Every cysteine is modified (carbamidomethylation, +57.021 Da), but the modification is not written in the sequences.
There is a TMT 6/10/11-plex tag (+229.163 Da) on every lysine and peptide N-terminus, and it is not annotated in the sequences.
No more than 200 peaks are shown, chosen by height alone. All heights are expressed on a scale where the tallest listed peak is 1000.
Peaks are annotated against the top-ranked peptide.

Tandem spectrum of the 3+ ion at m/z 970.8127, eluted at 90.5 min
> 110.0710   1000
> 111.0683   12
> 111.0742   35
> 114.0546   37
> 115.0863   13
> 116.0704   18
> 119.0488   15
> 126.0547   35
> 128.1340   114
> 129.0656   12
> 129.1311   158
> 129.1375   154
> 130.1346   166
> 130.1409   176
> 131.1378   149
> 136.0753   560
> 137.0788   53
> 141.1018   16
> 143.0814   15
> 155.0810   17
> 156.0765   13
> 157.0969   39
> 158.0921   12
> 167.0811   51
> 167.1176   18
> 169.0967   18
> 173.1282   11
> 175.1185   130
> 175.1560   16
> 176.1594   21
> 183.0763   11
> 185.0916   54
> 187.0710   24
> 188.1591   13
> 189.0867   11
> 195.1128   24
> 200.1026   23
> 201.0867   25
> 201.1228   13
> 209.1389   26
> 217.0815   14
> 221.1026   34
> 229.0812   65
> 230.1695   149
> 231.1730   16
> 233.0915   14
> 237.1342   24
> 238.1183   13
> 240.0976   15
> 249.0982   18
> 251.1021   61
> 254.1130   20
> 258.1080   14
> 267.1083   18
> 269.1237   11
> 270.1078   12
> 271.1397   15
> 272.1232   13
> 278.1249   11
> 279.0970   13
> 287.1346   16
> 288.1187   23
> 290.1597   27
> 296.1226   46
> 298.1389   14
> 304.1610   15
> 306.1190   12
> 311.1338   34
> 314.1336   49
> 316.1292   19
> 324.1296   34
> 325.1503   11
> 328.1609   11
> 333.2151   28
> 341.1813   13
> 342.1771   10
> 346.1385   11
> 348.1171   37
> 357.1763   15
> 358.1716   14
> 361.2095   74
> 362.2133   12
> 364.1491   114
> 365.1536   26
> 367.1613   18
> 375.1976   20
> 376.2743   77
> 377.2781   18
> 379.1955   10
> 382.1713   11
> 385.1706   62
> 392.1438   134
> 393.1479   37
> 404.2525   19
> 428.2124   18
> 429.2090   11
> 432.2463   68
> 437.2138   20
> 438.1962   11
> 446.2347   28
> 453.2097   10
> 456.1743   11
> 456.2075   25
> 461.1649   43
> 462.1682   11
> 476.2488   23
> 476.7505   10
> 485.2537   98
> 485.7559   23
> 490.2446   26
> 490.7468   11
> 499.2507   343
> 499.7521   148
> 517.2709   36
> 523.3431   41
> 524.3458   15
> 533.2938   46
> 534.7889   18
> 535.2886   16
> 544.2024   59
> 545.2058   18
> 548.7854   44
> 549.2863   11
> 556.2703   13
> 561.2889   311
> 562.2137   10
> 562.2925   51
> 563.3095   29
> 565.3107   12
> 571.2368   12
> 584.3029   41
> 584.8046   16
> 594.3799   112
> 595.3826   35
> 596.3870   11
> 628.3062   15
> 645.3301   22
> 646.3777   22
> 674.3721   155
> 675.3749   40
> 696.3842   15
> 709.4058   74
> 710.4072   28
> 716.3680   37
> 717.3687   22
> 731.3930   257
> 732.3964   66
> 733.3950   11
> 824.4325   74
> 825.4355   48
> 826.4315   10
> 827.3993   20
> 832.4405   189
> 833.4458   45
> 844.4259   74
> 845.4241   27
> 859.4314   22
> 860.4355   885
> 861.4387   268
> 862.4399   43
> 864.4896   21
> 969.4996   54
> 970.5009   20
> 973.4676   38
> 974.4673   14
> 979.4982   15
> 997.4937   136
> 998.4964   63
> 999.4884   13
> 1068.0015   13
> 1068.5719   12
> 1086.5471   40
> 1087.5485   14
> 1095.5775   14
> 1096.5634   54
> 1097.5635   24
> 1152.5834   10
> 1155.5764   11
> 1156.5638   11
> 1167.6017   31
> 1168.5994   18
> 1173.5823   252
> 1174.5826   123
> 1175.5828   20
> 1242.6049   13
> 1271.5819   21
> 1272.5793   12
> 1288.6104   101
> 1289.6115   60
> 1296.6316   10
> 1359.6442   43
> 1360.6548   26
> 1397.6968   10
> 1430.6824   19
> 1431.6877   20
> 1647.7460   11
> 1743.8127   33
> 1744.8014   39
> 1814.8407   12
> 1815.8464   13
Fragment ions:
* 110.0710 = imm(H)
* 860.4355 = b6
* 499.2507 = b7++
* 561.2889 = b3
* 861.4387 = b6 iso1
* 731.3930 = b5
* 1173.5823 = y11
* 832.4405 = a6
* 130.1409 = tag reporter
* 130.1346 = tag reporter
* 129.1311 = tag reporter
* 674.3721 = b4
* 129.1375 = tag reporter
* 230.1695 = whole tag
* 131.1378 = tag reporter
* 499.7521 = b7++ iso1
* 997.4937 = b7
* 175.1185 = y1
* 1174.5826 = y11 iso1
* 128.1340 = tag reporter
* 1288.6104 = y12
* 361.2095 = b1
* 844.4259 = y8
* 432.2463 = b2
* 732.3964 = b5 iso1
* 998.4964 = b7 iso1
* 385.1706 = int(APSE)
* 1289.6115 = y12 iso1
* 969.4996 = a7
* 185.0916 = int(PS)
* 1096.5634 = b8
* 167.0811 = int(PS-H2O)
* 562.2925 = b3 iso1
* 314.1336 = int(PSE)
* 533.2938 = a3
* 296.1226 = int(PSE-H2O)
* 833.4458 = a6 iso1
* 548.7854 = b8++
* 862.4399 = b6 iso2
* 1359.6442 = y13
* 584.3029 = b9++
* 1086.5471 = y10
* 675.3749 = b4 iso1
* 1744.8014 = y17 iso1
* 157.0969 = int(PS-CO)
* 973.4676 = y9
* 716.3680 = y7
* 517.2709 = y5
* 111.0742 = imm(H) iso1
* 324.1296 = int(GEH)
* 1743.8127 = y17
* 1167.6017 = b9
* 446.2347 = y4
* 333.2151 = a1
* 845.4241 = y8 iso1
* 490.2446 = b7-H2O++
* 209.1389 = int(HV-CO)
* 1360.6548 = y13 iso1
* 456.2075 = int(PSEAA)
* 201.0867 = int(AE)
* 237.1342 = int(HV)
* 1097.5635 = b8 iso1
* 187.0710 = int(GE)
* 200.1026 = int(QA)
* 288.1187 = int(SEA)
* 717.3687 = y7 iso1
* 646.3777 = a4
* 645.3301 = y6
* 1271.5819 = y12-NH3
* 1431.6877 = y14 iso1
* 375.1976 = y3
* 1175.5828 = y11 iso2
* 254.1130 = int(EAA-H2O)
* 827.3993 = y8-NH3
* 970.5009 = a7 iso1
* 437.2138 = int(IGEH)
* 1430.6824 = y14
* 404.2525 = a2
* 267.1083 = int(EH)
* 1168.5994 = b9 iso1
* 249.0982 = int(EH-H2O)
* 169.0967 = int(AP)
* 231.1730 = whole tag iso1
* 584.8046 = b9++ iso1
* 287.1346 = y2-NH3
* 141.1018 = int(AP-CO)
* 143.0814 = int(AA)
* 271.1397 = int(AQA)
* 628.3062 = y6-NH3
* 240.0976 = int(EQ-H2O)
* 304.1610 = y2
* 974.4673 = y9 iso1
* 217.0815 = int(SE)
* 358.1716 = y3-NH3
* 258.1080 = int(EQ)
* 1087.5485 = y10 iso1
* 201.1228 = int(SL)
* 115.0863 = int(AA-CO)
* 272.1232 = int(EAA)
* 1815.8464 = y18 iso1
* 158.0921 = y1-NH3
* 1814.8407 = y18
* 1068.5719 = a8
* 306.1190 = int(GEH-H2O)
* 571.2368 = int(PSEAAN(+0.98))
* 270.1078 = int(SEA-H2O)
* 362.2133 = b1 iso1
* 1272.5793 = y12-NH3 iso1
* 490.7468 = b7-H2O++ iso1
* 429.2090 = y4-NH3
* 549.2863 = b8++ iso1
* 173.1282 = int(SL-CO)
* 733.3950 = b5 iso2
* 1155.5764 = y11-H2O
* 1156.5638 = y11-NH3
* 328.1609 = int(QAQ)
* 189.0867 = int(SE-CO)
* 183.0763 = int(AE-H2O)
* 342.1771 = int(AQAA)
Assignment: MAEIGEHVAPSEAAN(+0.98)SLEQAQAAAER (99%)
Molecular formula: C118[13C]4H197N34[15N]O45S
Backbone bonds with an ion: 23 of 25
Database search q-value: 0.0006
From protein: Multifunctional protein CAD (CAD, P27708)
Location: 522-547
Species: Homo sapiens
Neutral mass: 2909.416 Da
Order not shown by the fragments: P10-E12

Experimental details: Sample source (organism): Homo sapiens. Recorded for this sample: strain: KKU-100; material: biliary tract cancer cells; extract: whole proteome. The digesting enzyme was trypsin. For these measurements the instrument was Q Exactive.